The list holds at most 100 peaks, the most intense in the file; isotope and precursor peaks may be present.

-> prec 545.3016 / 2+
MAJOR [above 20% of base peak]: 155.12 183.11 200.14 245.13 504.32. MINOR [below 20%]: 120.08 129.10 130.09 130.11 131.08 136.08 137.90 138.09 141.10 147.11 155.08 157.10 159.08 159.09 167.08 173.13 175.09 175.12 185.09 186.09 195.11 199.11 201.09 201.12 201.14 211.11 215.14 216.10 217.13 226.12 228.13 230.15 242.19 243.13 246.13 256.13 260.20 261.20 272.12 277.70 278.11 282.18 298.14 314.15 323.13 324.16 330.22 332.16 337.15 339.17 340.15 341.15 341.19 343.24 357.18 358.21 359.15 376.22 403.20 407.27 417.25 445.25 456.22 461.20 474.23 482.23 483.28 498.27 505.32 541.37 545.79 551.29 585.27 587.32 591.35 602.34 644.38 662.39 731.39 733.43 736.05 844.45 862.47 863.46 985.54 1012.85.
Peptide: NIEAASPFLK, very high, 99%
Modifications: none
Monoisotopic mass: 1088.5866 Da
Precursor error: +1.9 ppm
Matched intensity: 73%
Precursor neutral mass: 1088.589 Da
Labelled peaks: {"120.08": "imm F", "129.10": "y1-H2O", "130.09": "y1-NH3", "130.11": "y1-H2O isotope", "131.08": "int(AS-CO)", "147.11": "y1", "157.10": "int(SP-CO)", "159.08": "int(AS)", "167.08": "int(SP-H2O)", "185.09": "int(SP)", "200.14": "a2", "201.09": "int(EA)", "201.14": "a2 isotope", "211.11": "b2-NH3", "215.14": "int(IE-CO)", "217.13": "int(PF-CO)", "228.13": "b2", "242.19": "y2-H2O", "243.13": "int(IE)", "245.13": "int(PF)", "246.13": "int(PF) isotope", "256.13": "int(ASP)", "260.20": "y2", "261.20": "y2 isotope", "272.12": "int(EAA)", "314.15": "int(SPF-H2O)", "332.16": "int(SPF)", "339.17": "b3-H2O", "340.15": "b3-NH3", "357.18": "b3", "358.21": "y7-H2O++", "359.15": "int(EAAS)", "403.20": "int(ASPF)", "407.27": "y3", "482.23": "b5-NH3", "504.32": "y4", "505.32": "y4 isotope", "591.35": "y5", "644.38": "y6-H2O", "662.39": "y6", "733.43": "y7", "844.45": "y8-H2O", "862.47": "y8", "863.46": "y8 isotope"}

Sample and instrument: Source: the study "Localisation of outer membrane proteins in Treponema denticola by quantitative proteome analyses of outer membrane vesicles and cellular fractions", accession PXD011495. Biological source: Treponema denticola ATCC 35405. The sample: strain: ATCC 35405. enzyme=trypsin. Acquisition was done on Q Exactive.